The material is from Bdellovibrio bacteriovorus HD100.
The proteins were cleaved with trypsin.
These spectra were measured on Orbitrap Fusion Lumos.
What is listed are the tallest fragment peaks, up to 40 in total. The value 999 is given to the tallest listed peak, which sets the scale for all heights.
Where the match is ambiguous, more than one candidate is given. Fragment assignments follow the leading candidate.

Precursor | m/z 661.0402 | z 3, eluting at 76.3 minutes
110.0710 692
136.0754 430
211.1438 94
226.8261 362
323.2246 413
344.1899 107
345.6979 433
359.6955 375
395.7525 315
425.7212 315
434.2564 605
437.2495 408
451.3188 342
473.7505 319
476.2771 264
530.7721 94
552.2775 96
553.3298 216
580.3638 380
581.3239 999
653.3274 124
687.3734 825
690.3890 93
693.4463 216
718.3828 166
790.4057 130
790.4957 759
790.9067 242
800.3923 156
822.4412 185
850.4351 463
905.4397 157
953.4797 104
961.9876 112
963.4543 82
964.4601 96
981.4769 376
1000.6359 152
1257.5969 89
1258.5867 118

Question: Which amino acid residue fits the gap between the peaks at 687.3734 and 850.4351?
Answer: Between the peaks lies a gap of 163.0617, matching tyrosine (Y), for which the residue mass is 163.0633.

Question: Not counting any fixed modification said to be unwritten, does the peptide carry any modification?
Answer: Yes. Mods: a TMTpro tag on the N-terminus and a TMTpro tag on K13.

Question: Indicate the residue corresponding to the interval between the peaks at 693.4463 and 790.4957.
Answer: Gap 97.0494: proline (P), residue mass 97.0528.

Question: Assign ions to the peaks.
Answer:
y1	451.3188
y2	580.3638
y3	693.4463
y4	790.4957
y4²⁺	395.7525
y6	1000.6359
b3	476.2771
b5	687.3734
b6	850.4351
b7	981.4769
a6	822.4412
a7	953.4797
imm Y	136.0754

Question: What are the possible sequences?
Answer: [TMTpro]-GGGPNYMPIPLEK[TMTpro] - 99%

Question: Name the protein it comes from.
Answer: Acriflavin resistance protein (acrF, Q6MPG6), residues 249 to 261.

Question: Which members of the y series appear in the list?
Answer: y1, y2, y3, y4 and y6.